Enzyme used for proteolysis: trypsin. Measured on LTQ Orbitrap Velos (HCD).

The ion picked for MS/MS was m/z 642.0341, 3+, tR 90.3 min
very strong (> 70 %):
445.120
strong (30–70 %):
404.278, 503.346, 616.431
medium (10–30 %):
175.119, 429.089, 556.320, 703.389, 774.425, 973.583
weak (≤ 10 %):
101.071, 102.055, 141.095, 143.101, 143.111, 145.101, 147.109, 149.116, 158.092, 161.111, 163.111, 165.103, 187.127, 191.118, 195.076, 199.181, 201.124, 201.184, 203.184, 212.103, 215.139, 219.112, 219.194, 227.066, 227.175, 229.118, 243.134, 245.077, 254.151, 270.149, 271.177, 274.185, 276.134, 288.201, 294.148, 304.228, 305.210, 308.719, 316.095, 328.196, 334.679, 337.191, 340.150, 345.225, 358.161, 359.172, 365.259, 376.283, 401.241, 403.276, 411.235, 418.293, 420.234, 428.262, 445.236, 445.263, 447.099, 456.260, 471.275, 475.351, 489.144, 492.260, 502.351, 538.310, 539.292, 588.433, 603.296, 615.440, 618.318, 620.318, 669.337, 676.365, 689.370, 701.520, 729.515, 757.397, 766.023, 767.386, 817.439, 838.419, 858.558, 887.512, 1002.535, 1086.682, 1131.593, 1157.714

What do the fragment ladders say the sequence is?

Precursor: m/z 642.0341; charge: 3+; neutral mass: 1923.080 Da.

Beginning at water plus a proton (19.018), read the y ions from the C-terminus:
y1 175.119: +156.101 = R
y2 288.201: +113.082 = L/I
y3 345.225: +57.024 = G
y4 492.260: +147.035 = M(+15.99)
y5 620.318: +128.058 = Q
y6 767.386: +147.068 = F
y7 838.419: +71.033 = A
The whole peptide (MH+) lies 1085.67 above the last y ion, matching residues left unassigned

Take a proton (1.007) as the start and read the b series from the N-terminus:
b1 404.278: +403.271 = V with the terminal +304.21
b2 503.346: +99.068 = V
b3 616.431: +113.085 = L/I
b4 729.515: +113.084 = L/I
b5 858.558: +129.043 = E
b6 973.583: +115.025 = D
b7 1086.682: +113.099 = L/I
b8 1157.714: +71.032 = A

Matched to [+304.2054]-VVLLEDLAFQM[+15.9949]GLR, 1923.081 Da calc. The masses do not tell L from I, so that choice is not read from the ladders.

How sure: 0.99
Peaks accounted for:
101.071	imm(Q)
102.055	imm(E)
158.092	y1-NH3
175.119	y1
191.118	AF-CO internal
199.181	LL-CO internal
201.124	DL-CO internal
215.139	LE-CO internal
219.112	AF internal
227.066	ED-H2O internal
227.175	LL internal
229.118	DL internal
243.134	LE internal
245.077	ED internal
271.177	y2-NH3
276.134	FQ internal
288.201	y2
305.210	cleaved tag
328.196	y3-NH3
340.150	LED-H2O internal
345.225	y3
358.161	LED internal
376.283	a1
404.278	b1
428.262	y4-CH4SO
475.351	a2
492.260	y4
503.346	b2
556.320	y5-CH4SO
588.433	a3
603.296	y5-NH3
616.431	b3
620.318	y5
701.520	a4
703.389	y6-CH4SO
729.515	b4
767.386	y6
774.425	y7-CH4SO
838.419	y7
858.558	b5
887.512	y8-CH4SO
973.583	b6
1002.535	y9-CH4SO
1086.682	b7
1157.714	b8